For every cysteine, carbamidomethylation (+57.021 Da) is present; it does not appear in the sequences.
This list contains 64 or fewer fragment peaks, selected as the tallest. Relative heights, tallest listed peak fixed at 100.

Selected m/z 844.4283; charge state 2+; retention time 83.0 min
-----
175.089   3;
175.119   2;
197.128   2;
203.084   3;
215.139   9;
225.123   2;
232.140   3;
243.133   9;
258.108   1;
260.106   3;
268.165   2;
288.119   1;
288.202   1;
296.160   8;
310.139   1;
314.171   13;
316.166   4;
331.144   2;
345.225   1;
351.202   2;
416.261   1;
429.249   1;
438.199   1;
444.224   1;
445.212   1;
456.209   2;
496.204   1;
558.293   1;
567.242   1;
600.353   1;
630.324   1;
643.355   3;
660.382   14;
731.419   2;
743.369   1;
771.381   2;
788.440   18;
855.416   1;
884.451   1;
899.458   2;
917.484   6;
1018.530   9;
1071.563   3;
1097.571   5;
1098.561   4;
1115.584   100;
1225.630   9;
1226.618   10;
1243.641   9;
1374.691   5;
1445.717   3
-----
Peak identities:
y1 175.119
y2 232.140
y3 345.225
y4 416.261
y6 660.382
y7 731.419
y8 788.440
y9 917.484
y10 1018.530
y11 1115.584
y11²⁺ 558.293
y12 1243.641
y13 1374.691
y14 1445.717
b2 243.133
b3 314.171
b4 445.212
y6-NH3 643.355
y11-H2O 1097.571
y11-NH3 1098.561
y12-H2O 1225.630
y12-NH3 1226.618
b2-H2O 225.123
b3-H2O 296.160
a2 215.139
int AM-CO 175.089
int AM 203.084
int EGA 258.108
int MQ 260.106
int TEG 288.119
int APF 316.166
int AMQ 331.144
int PFAI 429.249
int IAMQ 444.224
int QPTE 456.209
Rank 1: EIAMQPTEGAPFAIGR
Match probability: 0.99
Alternatives: none found
Mods: none
Calculated monoisotopic mass: 1686.8399 Da
Precursor mass error: +1.2 ppm
Bonds covered: 13 of 15
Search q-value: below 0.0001
Precursor neutral mass: 1686.842 Da
Stretches of unproven order: E1-I2, P11-F12

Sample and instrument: The sample: organism: Cuerna striata; material: spermatostyles (pooled from several males); extract: SDS-PAGE gel slice, in-gel tryptic digest; fraction: gel slice 2. Protein cleavage by trypsin. These spectra were measured on Orbitrap Fusion Lumos.